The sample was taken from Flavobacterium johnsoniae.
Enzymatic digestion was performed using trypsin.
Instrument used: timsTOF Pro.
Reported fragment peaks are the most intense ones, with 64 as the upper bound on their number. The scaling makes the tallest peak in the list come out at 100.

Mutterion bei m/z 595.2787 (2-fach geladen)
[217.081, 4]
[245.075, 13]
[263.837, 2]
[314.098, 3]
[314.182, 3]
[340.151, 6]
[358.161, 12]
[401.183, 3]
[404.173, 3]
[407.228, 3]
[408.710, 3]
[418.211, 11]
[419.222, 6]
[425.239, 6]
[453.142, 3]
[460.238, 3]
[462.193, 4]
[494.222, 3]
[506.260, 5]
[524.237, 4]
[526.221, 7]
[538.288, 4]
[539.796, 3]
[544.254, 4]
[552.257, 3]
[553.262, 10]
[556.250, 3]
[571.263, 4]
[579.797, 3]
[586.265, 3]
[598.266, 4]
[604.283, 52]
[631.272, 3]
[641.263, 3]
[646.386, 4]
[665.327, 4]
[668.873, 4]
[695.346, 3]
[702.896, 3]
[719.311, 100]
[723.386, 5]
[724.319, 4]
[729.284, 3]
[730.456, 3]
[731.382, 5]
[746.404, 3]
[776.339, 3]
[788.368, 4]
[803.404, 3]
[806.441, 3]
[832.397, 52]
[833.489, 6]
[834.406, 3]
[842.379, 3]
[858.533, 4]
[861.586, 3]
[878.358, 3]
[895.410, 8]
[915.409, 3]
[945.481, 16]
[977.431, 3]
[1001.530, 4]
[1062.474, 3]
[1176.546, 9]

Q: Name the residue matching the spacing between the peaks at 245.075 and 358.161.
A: For a gap of 113.086, the match is leucine or isoleucine (L/I), with residue mass 113.084.

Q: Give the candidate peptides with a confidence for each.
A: EDLIDWENR
Confidence: 99%

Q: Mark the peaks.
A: 418.211 y(3) +ENR, 604.283 y(4) +W, 719.311 y(5) +D, 832.397 y(6) +I, 945.481 y(7) +L, 245.075 b(2) +ED, 358.161 b(3) +L, 586.265 b(5) +ID, 401.183 y(3)-NH3, 340.151 b(3)-H2O, 217.081 a(2)

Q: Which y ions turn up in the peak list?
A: y3, y4, y5, y6 and y7.

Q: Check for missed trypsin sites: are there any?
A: No site was missed.